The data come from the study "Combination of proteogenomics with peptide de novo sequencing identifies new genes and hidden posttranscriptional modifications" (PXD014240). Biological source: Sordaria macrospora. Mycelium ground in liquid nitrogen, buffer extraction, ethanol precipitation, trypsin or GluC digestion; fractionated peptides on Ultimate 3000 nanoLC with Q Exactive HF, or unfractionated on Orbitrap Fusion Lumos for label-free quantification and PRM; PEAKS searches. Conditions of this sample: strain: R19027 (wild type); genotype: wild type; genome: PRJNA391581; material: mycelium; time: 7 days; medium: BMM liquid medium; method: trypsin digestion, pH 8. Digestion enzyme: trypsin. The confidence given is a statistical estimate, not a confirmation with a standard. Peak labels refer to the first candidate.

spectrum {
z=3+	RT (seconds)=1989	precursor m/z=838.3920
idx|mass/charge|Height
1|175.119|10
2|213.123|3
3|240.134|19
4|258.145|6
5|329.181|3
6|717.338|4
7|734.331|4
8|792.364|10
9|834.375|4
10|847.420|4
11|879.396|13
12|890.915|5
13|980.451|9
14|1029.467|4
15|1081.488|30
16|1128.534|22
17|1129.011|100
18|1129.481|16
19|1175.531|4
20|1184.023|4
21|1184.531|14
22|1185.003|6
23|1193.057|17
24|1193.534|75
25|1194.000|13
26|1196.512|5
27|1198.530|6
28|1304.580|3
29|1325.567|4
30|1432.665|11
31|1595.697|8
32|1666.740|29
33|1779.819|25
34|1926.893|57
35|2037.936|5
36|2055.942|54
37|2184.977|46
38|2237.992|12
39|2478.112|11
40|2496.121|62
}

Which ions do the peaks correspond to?
y1 (175.119); y7 (792.364); y8 (879.396); y9 (980.451); y10 (1081.488); y11 (1196.512); y12 (1325.567); y14 (1595.697); y15 (1666.740); y16 (1779.819); y17 (1926.893); y18 (2055.942); y19 (2184.977); b2 (258.145); b3 (329.181); b6 (734.331); b7 (847.420); b12 (1432.665); y6-H2O (717.338); y18-H2O (2037.936); y20-H2O (2237.992); y21-H2O^2+ (1184.023); y21-NH3^2+ (1184.531); b2-H2O (240.134)

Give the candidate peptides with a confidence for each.
- KEAEEFLANREDTTSGGTSWER	very high

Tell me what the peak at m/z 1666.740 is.
The signal at m/z 1666.740 is annotated y15: the last 15 residues (ANREDTTSGGTSWER), charge 1+.

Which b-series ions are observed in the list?
b2, b3, b6, b7 and b12.

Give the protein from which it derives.
Clathrin light chain (SMACR_04471, A0A8S8ZYA3), residues 180 to 201.